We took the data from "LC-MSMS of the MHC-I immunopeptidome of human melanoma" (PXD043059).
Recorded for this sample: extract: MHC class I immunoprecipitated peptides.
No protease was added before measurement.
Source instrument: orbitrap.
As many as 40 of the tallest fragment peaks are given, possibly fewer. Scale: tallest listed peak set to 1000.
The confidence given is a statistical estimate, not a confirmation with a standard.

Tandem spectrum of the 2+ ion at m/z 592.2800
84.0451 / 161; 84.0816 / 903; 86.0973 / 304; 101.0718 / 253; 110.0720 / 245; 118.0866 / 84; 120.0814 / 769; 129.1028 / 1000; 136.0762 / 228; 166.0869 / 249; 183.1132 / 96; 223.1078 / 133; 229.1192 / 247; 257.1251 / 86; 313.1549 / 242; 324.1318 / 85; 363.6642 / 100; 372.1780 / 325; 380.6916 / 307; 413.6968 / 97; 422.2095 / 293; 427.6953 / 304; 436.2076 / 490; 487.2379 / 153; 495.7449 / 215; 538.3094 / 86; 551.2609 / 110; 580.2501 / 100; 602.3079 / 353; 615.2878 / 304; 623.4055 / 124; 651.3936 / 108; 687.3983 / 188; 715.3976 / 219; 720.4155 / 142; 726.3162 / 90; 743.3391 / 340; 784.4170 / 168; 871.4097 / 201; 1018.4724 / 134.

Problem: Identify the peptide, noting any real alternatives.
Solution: KYEGHQQFF (prob. 99%)

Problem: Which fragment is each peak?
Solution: 84.05 imm E-18; 84.08 imm K-17; 101.07 imm Q; 110.07 imm H; 120.08 imm F; 136.08 imm Y; 166.09 y(1); 257.13 internal-QQ; 313.15 y(2); 324.13 internal-EGH; 363.66 b(6)-17^2; 372.18 b(6)^2; 427.70 b(7)-17^2; 436.21 b(7)^2; 551.26 y(4)-18; 615.29 b(5); 726.32 b(6)-17; 743.34 b(6); 871.41 b(7); 1018.47 b(8)

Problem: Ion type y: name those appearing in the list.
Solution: y1 and y2.

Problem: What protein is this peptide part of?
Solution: E3 ubiquitin-protein ligase SIAH2 (SIAH2, O43255), residues 238 to 246.

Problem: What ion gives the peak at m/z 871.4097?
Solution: For m/z 871.4097, the assignment is b(7): the first 7 residues (KYEGHQQ), charge 1+.